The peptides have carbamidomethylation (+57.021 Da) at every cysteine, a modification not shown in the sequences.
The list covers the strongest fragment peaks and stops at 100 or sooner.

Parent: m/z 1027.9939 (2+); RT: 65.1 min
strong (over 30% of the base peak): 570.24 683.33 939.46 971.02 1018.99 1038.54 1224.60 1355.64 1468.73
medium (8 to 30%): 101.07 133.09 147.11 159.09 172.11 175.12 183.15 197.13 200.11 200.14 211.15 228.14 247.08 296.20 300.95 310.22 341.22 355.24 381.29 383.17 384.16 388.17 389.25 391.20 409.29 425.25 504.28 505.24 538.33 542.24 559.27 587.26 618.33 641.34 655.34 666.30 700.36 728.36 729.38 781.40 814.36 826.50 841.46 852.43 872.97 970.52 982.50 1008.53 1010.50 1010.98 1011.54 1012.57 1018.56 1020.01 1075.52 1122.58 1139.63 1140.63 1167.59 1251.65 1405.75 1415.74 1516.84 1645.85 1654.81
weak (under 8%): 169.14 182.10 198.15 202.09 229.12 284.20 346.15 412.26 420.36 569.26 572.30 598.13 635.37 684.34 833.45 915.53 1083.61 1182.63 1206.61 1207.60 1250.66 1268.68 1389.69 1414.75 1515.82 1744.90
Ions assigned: 175.12 = y1 +R, 391.20 = y3 +SE, 505.24 = y4 +N, 618.33 = y5 +L, 781.40 = y6 +Y, 852.43 = y7 +A, 939.46 = y8 +S, 1038.54 = y9 +V, 1167.59 = y10 +E, 1224.60 = y11 +G, 1355.64 = y12 +M, 1468.73 = y13 +L, 1654.81 = y14 +W, 200.11 = b2 +QA, 587.26 = b5 +SNW, 700.36 = b6 +L, 1206.61 = y11-H2O, 182.10 = b2-H2O, 383.17 = b4-H2O, 384.16 = b4-NH3, 569.26 = b5-H2O, 570.24 = b5-NH3, 683.33 = b6-NH3, 814.36 = b7-NH3, 101.07 = a1, 172.11 = a2, 1018.99 = parent-H2O++, 200.14 = internal LN-CO, 202.09 = internal SN, 228.14 = internal LN, 229.12 = internal EV, 388.17 = internal SNW, 159.09 = W immonium, 1207.60 = y11-H2O isotope
Interpretation: QASNWLMGEVSAYLNSER (prob. 99%)
Elemental formula: C88H135N25O30S
Precursor error: +10.0 ppm
Neutral mass: 2053.973 Da
Residues the ladder does not order: Q1-A2, S3-N4, S16-E17

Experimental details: Recorded for this sample: material: bacterial cells; medium: meat simulation medium; time: exponential growth phase. Protein digestion was performed with trypsin. Instrument = Q Exactive HF-X; fragmentation = HCD.